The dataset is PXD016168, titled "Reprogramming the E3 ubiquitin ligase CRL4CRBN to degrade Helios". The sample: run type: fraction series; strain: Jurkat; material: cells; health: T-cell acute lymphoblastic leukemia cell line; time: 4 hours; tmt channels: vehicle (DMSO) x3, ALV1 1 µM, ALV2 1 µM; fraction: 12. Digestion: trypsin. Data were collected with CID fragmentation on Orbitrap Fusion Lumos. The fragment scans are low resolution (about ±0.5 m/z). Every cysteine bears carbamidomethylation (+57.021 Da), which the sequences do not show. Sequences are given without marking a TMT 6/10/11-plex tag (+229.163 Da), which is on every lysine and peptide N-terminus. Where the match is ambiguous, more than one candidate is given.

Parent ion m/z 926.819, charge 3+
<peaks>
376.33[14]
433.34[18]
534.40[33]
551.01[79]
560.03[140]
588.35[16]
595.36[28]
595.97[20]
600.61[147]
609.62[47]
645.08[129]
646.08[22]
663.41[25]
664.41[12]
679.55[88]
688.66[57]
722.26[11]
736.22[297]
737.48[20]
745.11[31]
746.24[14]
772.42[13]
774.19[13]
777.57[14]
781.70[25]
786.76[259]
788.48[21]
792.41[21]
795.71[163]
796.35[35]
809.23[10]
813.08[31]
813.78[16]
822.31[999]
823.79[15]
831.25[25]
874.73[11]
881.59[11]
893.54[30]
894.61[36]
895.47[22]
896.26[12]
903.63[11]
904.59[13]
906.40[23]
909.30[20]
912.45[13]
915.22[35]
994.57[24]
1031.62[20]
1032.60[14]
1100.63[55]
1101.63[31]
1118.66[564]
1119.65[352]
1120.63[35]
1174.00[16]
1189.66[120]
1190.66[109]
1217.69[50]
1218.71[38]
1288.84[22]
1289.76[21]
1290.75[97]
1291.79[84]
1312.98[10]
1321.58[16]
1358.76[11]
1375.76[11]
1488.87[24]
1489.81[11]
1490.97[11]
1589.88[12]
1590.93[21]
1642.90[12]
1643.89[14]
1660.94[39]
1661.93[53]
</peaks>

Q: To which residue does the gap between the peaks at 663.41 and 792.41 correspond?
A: Difference 129.00, in line with glutamate (E) (residue mass 129.04).

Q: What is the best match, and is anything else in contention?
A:
1. ATSVAEDQSVASLTAPQTEETGK (prob. 0.99)

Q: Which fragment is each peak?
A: 534.40 (y3); 560.03 (y8^2 or b9^2); 595.36 (y9^2); 645.08 (b11^2); 663.41 (y4); 664.41 (y4 13C); 679.55 (b12-18^2); 688.66 (b12^2); 736.22 (b13-18^2); 745.11 (b13^2); 781.70 (y13^2); 786.76 (b14-18^2); 788.48 (b6); 792.41 (y5); 795.71 (b14^2); 822.31 (b15-18^2 or y14-18^2); 893.54 (y6); 1031.62 (b8); 1032.60 (b8 13C); 1118.66 (y8 or b9); 1189.66 (y9); 1190.66 (y9 13C); 1217.69 (b10); 1218.71 (b10 13C); 1288.84 (b11); 1289.76 (b11 13C); 1290.75 (y10); 1291.79 (y10 13C); 1375.76 (b12); 1488.87 (b13); 1489.81 (b13 13C); 1589.88 (b14)

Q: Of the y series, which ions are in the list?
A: y3, y4, y5, y6, y9, y10 and y13.

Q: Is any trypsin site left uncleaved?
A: Zero missed sites.